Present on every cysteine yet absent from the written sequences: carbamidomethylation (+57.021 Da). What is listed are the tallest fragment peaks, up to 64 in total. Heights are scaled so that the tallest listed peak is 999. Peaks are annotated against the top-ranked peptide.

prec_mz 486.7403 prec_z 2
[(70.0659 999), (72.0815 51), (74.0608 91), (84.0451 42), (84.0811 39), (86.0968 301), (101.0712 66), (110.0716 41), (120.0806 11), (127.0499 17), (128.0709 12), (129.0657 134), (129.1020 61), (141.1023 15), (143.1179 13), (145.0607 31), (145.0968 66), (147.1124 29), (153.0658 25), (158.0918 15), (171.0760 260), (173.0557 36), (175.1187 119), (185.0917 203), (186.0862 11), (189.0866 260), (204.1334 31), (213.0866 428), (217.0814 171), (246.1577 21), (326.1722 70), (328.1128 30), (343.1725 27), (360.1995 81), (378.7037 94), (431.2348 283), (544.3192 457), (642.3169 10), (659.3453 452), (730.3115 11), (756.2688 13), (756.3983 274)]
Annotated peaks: {"70.07": "Imm-P", "74.06": "a1", "86.10": "Imm-L/I", "158.09": "y1-NH3", "175.12": "y1", "185.09": "int. DP-CO", "186.09": "int. AN", "189.09": "a2", "213.09": "int. DP", "217.08": "b2", "246.16": "y2", "326.17": "int. PDL", "328.11": "int. DPD", "343.17": "y3-NH3", "360.20": "y3", "378.70": "y7²⁺", "431.23": "y4", "544.32": "y5", "642.32": "y6-NH3", "659.35": "y6", "756.40": "y7"}
Peptide candidates: {"TDPDLANAR": "99%"}
Elemental formula: C39H65N13O16; Calculated mass: 971.4672 Da; Explained intensity: 81%; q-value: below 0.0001; Observed mass: 971.466 Da; Order not fixed by the main ion series: T1-D2

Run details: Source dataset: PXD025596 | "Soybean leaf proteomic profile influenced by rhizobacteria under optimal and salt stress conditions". The sample material stems from Glycine max. Soybean seeds were inoculated with the rhizobacteria Rhizobium sp. SL42, Hydrogenophaga sp. SL48, or both, with or without Bradyrhizobium japonicum, and grown under optimal or 150 mM NaCl conditions. Leaf proteomes were compared between inoculated and control plants to study growth promotion and salt stress responses. Sample conditions: material: leaf; setting: growth chamber, vermiculite; time: 28 days after planting. Digestion protease: trypsin. Which instrument? Q Exactive HF.